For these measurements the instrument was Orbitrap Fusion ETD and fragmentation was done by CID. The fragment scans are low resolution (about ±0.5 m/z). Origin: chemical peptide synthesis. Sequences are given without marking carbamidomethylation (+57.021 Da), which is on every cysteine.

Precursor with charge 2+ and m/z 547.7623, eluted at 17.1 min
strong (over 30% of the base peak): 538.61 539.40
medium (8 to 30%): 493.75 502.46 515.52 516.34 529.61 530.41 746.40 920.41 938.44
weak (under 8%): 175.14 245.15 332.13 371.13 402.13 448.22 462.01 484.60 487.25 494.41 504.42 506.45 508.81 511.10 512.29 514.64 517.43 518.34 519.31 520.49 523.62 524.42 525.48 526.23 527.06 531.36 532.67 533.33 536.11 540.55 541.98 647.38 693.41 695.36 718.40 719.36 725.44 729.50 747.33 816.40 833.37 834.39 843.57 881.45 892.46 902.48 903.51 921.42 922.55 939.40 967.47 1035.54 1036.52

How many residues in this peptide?
Residues: 9.

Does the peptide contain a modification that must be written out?
Nope.

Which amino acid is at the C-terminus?
Arginine, symbol R.

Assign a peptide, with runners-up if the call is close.
RGWSCVSSR
ID confidence: near certain

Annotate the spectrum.
175.14 [y(1)], 245.15 [y(2)-NH3], 332.13 [y(3)-NH3], 448.22 [y(4)], 487.25 [b(4)], 538.61 [prec-H2O 2+], 647.38 [b(5)], 695.36 [y(6)], 718.40 [a(6)], 746.40 [b(6)], 747.33 [b(6) M+1], 816.40 [b(7)-NH3], 833.37 [b(7)], 834.39 [b(7) M+1], 881.45 [y(7)], 892.46 [a(8)], 902.48 [b(8)-H2O], 920.41 [b(8)], 938.44 [y(8)], 939.40 [y(8) M+1]

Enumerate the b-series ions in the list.
b4, b5, b6, b7 and b8.

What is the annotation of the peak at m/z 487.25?
The ion at m/z 487.25 is b(4), corresponding to the first 4 residues (RGWS), charge 1+.

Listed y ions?
y1, y4, y6, y7 and y8.